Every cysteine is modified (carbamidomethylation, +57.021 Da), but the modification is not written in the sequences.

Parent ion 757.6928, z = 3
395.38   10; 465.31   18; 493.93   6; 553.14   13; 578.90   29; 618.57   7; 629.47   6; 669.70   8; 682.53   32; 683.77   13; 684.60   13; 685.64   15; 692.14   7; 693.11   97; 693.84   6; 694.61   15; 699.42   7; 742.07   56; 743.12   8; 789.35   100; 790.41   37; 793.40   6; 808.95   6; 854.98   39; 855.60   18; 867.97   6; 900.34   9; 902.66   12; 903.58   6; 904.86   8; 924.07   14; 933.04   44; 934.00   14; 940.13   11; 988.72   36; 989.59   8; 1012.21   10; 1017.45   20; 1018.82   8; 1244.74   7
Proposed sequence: GAS[Phospho]PAVGGHNVGGLDIPSLDETK
Chance of being right: 99%
Runners-up: n/a
Modifications: phosphorylation on S3 | Molecular formula: C93H152N27O37P | Calculated monoisotopic mass: 2270.0580 Da | Error: -0.6 ppm | Intensity explained: 67% | Bonds covered: 10 of 22 | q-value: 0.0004 | Residues whose order the peaks leave open: G1-S3, G7-V11, G12-L14, S18-E21, T22-K23
Fragment annotation: y7 = 789.35; b16-H3PO4^2+ = 693.11; b16^2+ = 742.07; y17^2+ = 854.98; y20^2+ = 988.72; y21-H3PO4^3+ = 682.53; b14-H3PO4^2+ = 578.90; y9 = 1017.45; b6-H3PO4 or b11-H3PO4^2+ = 465.31; b15^2+ = 685.64; y8 = 902.66; y19^2+ = 940.13; b21^2+ = 1012.21; y7^2+ = 395.38; a10 = 900.34; y18^2+ = 904.86; y12 = 1244.74; y6 = 692.14; b12-H3PO4^2+ = 493.93; y8 isotope = 903.58

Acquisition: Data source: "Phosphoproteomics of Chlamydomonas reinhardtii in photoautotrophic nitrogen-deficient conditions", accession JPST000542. For digestion, trypsin was used. Run on LTQ Orbitrap. Fragment masses are of low resolution, good to about 0.5 m/z.